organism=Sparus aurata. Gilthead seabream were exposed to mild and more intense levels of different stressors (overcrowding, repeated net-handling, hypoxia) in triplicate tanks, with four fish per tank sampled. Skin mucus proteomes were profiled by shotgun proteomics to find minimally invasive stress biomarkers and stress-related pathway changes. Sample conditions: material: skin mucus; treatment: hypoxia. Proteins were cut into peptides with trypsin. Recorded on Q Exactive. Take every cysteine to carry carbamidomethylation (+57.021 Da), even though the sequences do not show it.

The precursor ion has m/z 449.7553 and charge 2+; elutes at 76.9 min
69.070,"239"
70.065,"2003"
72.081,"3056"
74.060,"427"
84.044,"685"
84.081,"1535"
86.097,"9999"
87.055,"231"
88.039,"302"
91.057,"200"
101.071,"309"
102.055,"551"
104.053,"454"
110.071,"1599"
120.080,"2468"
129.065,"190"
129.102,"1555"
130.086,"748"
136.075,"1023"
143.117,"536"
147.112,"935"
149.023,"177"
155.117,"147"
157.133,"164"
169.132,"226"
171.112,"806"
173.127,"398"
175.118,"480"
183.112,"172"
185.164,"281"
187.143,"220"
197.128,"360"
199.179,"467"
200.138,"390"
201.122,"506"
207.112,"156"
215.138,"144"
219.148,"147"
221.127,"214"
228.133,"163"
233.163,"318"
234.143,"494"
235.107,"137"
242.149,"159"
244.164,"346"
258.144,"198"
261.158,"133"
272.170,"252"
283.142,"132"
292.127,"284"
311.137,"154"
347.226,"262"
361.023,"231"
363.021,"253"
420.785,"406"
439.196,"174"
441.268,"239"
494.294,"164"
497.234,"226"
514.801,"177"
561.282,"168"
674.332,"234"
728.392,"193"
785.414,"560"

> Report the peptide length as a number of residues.
8 residues long.

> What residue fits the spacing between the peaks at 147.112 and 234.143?
It works out to 87.031, which fits serine (S) (residue mass 87.032).

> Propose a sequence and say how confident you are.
{"LGAYFLSK": "99%"}

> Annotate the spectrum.
84.081 immonium K-NH3; 86.097 immonium L/I; 101.071 int(GA-CO); 120.080 immonium F; 129.065 int(GA); 129.102 y1-H2O; 130.086 y1-NH3; 136.075 immonium Y; 143.117 a2; 147.112 y1; 171.112 b2; 173.127 int(LS-CO); 183.112 int(LS-H2O); 201.122 int(LS); 207.112 int(AY-CO); 233.163 int(FL-CO); 234.143 y2; 235.107 int(AY); 242.149 b3; 261.158 int(FL); 283.142 int(YF-CO); 292.127 int(GAY); 311.137 int(YF); 347.226 y3; 439.196 int(GAYF); 494.294 y4; 728.392 y6; 785.414 y7

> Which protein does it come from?
Proline, glutamate and leucine rich protein 1 (pelp1, A0A671XEJ1), residues 181 to 188.